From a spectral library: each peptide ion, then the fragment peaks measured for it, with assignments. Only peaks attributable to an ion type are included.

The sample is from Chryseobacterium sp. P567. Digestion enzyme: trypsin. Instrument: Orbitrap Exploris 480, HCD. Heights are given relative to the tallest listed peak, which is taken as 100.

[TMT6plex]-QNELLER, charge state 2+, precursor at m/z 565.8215
mz:175.119 int:100 y1
mz:714.398 int:76 b4
mz:601.314 int:70 b3
mz:827.481 int:44 b5
mz:230.170 int:32 intact tag
mz:956.522 int:29 b6
mz:773.414 int:23 y6
mz:557.310 int:23 p-NH3(2+)
mz:530.330 int:22 y4
mz:358.229 int:19 b1
mz:472.271 int:16 b2
mz:158.092 int:13 y1-NH3
mz:287.135 int:13 y2-NH3
mz:573.319 int:12 a3
mz:330.234 int:9 a1
mz:112.087 int:8 immonium R-NH3
mz:686.402 int:8 a4
mz:400.219 int:8 y3-NH3
mz:928.528 int:8 a6
mz:556.821 int:7 p-H2O(2+)
mz:799.486 int:7 a5
mz:304.161 int:7 y2
mz:243.134 int:6 internal-EL
mz:357.176 int:6 internal-NEL
mz:756.388 int:6 y6-NH3
mz:659.372 int:5 y5
mz:417.245 int:5 y3
mz:244.093 int:4 internal-NE
mz:215.139 int:3 internal-EL-CO
mz:697.371 int:3 b4-NH3
mz:444.276 int:2 a2
mz:157.108 int:2 y1-H2O
mz:810.456 int:2 b5-NH3
Chance of being right: 0.99

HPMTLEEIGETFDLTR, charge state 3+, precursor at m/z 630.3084
mz:938.456 int:100 y8
mz:752.393 int:65 y6
mz:838.375 int:63 b7
mz:389.250 int:62 y3
mz:235.119 int:57 b2
mz:651.345 int:53 y5
mz:504.277 int:53 y4
mz:120.081 int:51 immonium F
mz:820.364 int:50 b7-H2O
mz:348.149 int:42 b3-H2O
mz:175.119 int:38 y1
mz:709.333 int:36 b6
mz:920.444 int:28 y8-H2O
mz:691.323 int:28 b6-H2O
mz:110.071 int:27 immonium H
mz:580.291 int:25 b5
mz:187.071 int:25 internal-GE
mz:881.434 int:20 y7
mz:562.281 int:19 b5-H2O
mz:276.166 int:17 y2
mz:810.379 int:15 a7
mz:467.206 int:14 b4
mz:330.147 int:13 internal-PMT
mz:215.139 int:12 internal-TL
mz:259.140 int:12 y2-NH3
mz:159.076 int:12 internal-GE-CO
mz:449.197 int:10 b4-H2O
mz:364.151 int:10 internal-TFD
mz:572.274 int:10 internal-PMTLE
mz:288.119 int:10 internal-GET
mz:701.315 int:10 internal-PMTLEE
mz:259.092 int:9 internal-EE
mz:197.128 int:9 internal-TL-H2O
mz:241.082 int:9 internal-EE-H2O
mz:270.108 int:8 internal-GET-H2O
mz:1051.538 int:7 y9
mz:263.103 int:7 internal-FD
mz:229.100 int:6 internal-PM
mz:552.298 int:6 a5
mz:366.159 int:6 b3
mz:951.460 int:6 b8
mz:933.448 int:6 b8-H2O
Chance of being right: 0.99

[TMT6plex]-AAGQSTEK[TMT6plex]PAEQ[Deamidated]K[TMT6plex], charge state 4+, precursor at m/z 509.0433
mz:230.170 int:100 intact tag
mz:802.450 int:35 y5
mz:376.276 int:34 y1
mz:557.323 int:28 b4
mz:429.266 int:26 b3
mz:616.354 int:23 b8(2+)
mz:634.362 int:22 y3
mz:580.359 int:19 y6(2+)
mz:372.244 int:19 b2
mz:705.397 int:17 y4
mz:505.320 int:17 y2
mz:644.876 int:14 y7(2+)
mz:487.305 int:13 y2-H2O
mz:401.727 int:12 y5(2+)
mz:739.413 int:10 y9(2+) isotope
mz:529.327 int:10 a4
mz:588.351 int:9 internal-TEK[TMT6plex]
mz:301.206 int:9 b1
mz:738.915 int:9 y9(2+)
mz:626.344 int:9 b5-H2O
mz:695.400 int:7 y8(2+)
mz:607.842 int:7 b8-NH3(2+)
mz:298.138 int:6 internal-PAE
Chance of being right: 0.99

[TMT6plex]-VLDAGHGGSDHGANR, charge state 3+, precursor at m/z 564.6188
mz:110.071 int:100 immonium H
mz:685.408 int:54 b5
mz:557.349 int:39 b3
mz:554.280 int:33 y5
mz:870.380 int:30 y9
mz:230.170 int:20 intact tag
mz:569.787 int:14 b10(2+)
mz:628.389 int:14 b4
mz:329.240 int:13 b1
mz:504.225 int:12 y10(2+)
mz:175.119 int:11 y1
mz:813.362 int:9 y8
mz:417.221 int:8 y4
mz:558.615 int:8 p-H2O(3+)
mz:195.088 int:7 internal-GH
mz:568.755 int:6 y12(2+) isotope
mz:568.255 int:6 y12(2+)
mz:440.248 int:6 b7(2+)
mz:411.738 int:6 b6(2+)
mz:301.244 int:5 a1
mz:853.364 int:5 y9-NH3
mz:435.697 int:4 y9(2+)
mz:625.770 int:4 y13(2+)
mz:560.779 int:4 b10-H2O(2+)
mz:495.717 int:4 y10-NH3(2+)
mz:167.093 int:3 internal-GH-CO
Chance of being right: 0.99